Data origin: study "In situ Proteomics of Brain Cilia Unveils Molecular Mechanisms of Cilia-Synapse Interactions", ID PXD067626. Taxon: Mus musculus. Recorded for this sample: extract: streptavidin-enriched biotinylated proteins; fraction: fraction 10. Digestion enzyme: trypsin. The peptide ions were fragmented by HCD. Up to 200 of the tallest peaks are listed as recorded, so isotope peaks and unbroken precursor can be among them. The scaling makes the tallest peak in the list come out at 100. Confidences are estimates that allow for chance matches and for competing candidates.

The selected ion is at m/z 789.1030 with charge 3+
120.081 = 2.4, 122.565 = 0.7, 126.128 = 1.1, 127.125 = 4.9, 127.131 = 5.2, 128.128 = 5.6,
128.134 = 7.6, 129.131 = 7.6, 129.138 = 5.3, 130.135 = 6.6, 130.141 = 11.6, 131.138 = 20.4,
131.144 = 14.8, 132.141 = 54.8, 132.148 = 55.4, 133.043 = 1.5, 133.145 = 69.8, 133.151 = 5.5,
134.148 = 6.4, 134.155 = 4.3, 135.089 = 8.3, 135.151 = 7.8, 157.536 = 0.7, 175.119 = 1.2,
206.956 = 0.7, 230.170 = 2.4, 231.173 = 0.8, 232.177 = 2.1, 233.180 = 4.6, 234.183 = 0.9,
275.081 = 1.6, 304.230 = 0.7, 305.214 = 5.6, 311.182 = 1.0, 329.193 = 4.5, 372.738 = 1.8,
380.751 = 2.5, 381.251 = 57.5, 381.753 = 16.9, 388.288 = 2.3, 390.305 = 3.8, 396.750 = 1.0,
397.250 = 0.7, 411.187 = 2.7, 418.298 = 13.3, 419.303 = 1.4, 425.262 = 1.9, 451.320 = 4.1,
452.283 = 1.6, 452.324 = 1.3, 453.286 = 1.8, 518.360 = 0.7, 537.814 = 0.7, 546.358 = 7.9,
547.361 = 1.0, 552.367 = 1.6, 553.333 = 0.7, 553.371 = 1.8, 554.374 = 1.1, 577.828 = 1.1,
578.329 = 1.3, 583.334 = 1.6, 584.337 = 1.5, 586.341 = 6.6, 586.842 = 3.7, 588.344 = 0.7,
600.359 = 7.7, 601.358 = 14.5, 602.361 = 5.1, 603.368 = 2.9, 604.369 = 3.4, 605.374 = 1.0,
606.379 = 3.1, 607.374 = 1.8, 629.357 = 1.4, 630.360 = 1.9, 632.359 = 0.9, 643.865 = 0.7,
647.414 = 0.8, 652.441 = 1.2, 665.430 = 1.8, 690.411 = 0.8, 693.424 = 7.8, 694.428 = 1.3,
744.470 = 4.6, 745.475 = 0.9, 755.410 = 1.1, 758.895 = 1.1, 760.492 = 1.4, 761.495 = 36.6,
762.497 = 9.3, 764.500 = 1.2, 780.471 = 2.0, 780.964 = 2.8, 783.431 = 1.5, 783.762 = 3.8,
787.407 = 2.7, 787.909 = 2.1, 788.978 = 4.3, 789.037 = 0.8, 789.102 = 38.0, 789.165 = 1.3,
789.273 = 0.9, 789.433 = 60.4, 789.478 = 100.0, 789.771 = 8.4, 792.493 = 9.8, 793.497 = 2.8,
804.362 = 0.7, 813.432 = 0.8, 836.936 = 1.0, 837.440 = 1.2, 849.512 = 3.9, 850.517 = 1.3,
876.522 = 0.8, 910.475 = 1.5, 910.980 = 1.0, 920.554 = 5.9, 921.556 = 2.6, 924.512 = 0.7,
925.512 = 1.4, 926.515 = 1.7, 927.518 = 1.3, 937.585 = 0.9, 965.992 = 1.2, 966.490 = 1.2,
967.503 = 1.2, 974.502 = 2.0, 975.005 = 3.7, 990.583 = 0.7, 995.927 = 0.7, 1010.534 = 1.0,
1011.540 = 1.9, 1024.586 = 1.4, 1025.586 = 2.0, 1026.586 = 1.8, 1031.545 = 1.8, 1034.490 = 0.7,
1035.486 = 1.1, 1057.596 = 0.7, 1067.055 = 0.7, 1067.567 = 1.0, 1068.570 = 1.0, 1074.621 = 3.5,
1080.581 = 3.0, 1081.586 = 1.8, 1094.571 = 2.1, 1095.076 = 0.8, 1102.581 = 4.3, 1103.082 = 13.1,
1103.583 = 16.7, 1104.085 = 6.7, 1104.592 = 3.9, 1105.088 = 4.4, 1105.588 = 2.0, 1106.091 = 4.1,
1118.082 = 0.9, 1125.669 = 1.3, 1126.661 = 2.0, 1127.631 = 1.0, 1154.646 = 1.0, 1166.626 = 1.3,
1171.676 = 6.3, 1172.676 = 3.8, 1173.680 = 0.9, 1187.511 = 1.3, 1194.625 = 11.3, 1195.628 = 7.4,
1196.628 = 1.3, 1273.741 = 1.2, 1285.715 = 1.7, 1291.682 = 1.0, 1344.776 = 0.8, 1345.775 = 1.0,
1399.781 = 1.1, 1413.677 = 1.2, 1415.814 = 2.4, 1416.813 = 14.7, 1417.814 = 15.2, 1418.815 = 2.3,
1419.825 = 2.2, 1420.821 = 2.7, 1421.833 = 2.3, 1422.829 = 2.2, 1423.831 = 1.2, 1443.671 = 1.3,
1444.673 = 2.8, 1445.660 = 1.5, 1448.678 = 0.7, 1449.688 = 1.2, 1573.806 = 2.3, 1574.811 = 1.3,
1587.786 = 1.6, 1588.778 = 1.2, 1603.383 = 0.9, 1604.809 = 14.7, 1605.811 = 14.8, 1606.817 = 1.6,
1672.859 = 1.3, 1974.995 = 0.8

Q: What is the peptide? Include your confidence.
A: {"(+304.21)-IQFVGAC(+57.02)NPPTDPGRK(+304.21)": "almost certain"}

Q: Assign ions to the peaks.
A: 451.320 (y1); 761.495 (y4); 381.251 (y4++); 876.522 (y5); 1074.621 (y7); 537.814 (y7++); 1171.676 (y8); 586.341 (y8++); 1285.715 (y9); 758.895 (y11++); 1573.806 (y12); 787.407 (y12++); 836.936 (y13++); 910.475 (y14++); 974.502 (y15++); 418.298 (b1); 546.358 (b2); 693.424 (b3); 792.493 (b4); 849.512 (b5); 920.554 (b6); 1080.581 (b7); 1194.625 (b8); 1291.682 (b9); 1604.809 (b12); 647.414 (y3-NH3); 744.470 (y4-NH3); 372.738 (y4-NH3++); 1057.596 (y7-NH3); 1154.646 (y8-NH3); 577.828 (y8-NH3++); 965.992 (y15-NH3++); 1587.786 (b12-NH3); 390.305 (a1); 518.360 (a2); 665.430 (a3); 764.500 (a4); 1166.626 (a8); 783.431 (prec-NH3+++); 789.102 (prec+++); 275.081 (C(+57.02)N internal); 311.182 (PGR internal); 411.187 (PPTD internal); 120.081 (imm. F); 133.043 (imm. C(cam)); 305.214 (cleaved tag); 126.128 (reporter); 127.125 (reporter); 127.131 (reporter); 128.128 (reporter); 128.134 (reporter); 129.131 (reporter); 129.138 (reporter); 130.135 (reporter); 130.141 (reporter); 131.138 (reporter); 131.144 (reporter); 132.141 (reporter); 132.148 (reporter); 133.145 (reporter); 133.151 (reporter); 134.148 (reporter); 134.155 (reporter); 135.151 (reporter); 381.753 (y4++ isotope); 419.303 (b1 isotope); 452.324 (y1 isotope); 547.361 (b2 isotope); 578.329 (y8-NH3++ isotope); 586.842 (y8++ isotope); 694.428 (b3 isotope); 745.475 (y4-NH3 isotope); 762.497 (y4 isotope); 783.762 (prec-NH3+++ isotope); 787.909 (y12++ isotope); 789.433 (prec+++ isotope); 789.771 (prec+++ 2nd isotope); 793.497 (b4 isotope); 837.440 (y13++ isotope); 850.517 (b5 isotope); 910.980 (y14++ isotope); 921.556 (b6 isotope); 966.490 (y15-NH3++ isotope); 975.005 (y15++ isotope); 1081.586 (b7 isotope); 1172.676 (y8 isotope); 1173.680 (y8 2nd isotope); 1195.628 (b8 isotope); 1196.628 (b8 2nd isotope); 1574.811 (y12 isotope); 1588.778 (b12-NH3 isotope); 1605.811 (b12 isotope); 1606.817 (b12 2nd isotope)